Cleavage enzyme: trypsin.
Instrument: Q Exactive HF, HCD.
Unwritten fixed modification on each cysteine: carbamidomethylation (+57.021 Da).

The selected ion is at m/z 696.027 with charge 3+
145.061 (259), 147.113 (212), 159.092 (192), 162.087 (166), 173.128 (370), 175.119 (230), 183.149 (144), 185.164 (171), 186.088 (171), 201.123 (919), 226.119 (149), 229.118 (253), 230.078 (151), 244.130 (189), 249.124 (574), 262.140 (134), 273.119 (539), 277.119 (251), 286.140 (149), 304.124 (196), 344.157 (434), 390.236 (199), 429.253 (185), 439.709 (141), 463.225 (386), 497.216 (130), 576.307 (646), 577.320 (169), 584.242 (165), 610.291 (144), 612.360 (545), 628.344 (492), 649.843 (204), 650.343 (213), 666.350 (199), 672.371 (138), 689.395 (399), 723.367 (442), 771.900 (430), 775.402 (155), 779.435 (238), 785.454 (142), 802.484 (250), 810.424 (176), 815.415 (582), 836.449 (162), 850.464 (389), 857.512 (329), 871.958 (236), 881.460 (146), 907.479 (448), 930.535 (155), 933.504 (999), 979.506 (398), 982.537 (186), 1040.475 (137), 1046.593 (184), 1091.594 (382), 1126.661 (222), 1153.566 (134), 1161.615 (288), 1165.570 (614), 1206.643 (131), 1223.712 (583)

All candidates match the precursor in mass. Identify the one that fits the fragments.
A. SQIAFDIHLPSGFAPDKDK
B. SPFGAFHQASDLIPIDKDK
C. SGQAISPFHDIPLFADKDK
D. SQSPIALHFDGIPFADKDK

The answer is SGQAISPFHDIPLFADKDK, option C.

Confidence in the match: 0.99
Assignments:
y1 +K 147.113
y2 +D 262.140
y3 +K 390.236
y5 +AD 576.307
y6 +F 723.367
y7 +L 836.449
y8 +P 933.504
y9 +I 1046.593
y10 +D 1161.615
y11²⁺ +H 649.843
y13²⁺ +PF 771.900
y14²⁺ +S 815.415
y15²⁺ +I 871.958
y16²⁺ +A 907.479
b2 +SG 145.061
b3 +Q 273.119
b4 +A 344.157
b9²⁺ 463.225
b10 +D 1040.475
b11 +I 1153.566
y2-H2O 244.130
internal PLFA 429.253
internal PFHD 497.216
internal PLFADK 672.371
y11²⁺ iso1 650.343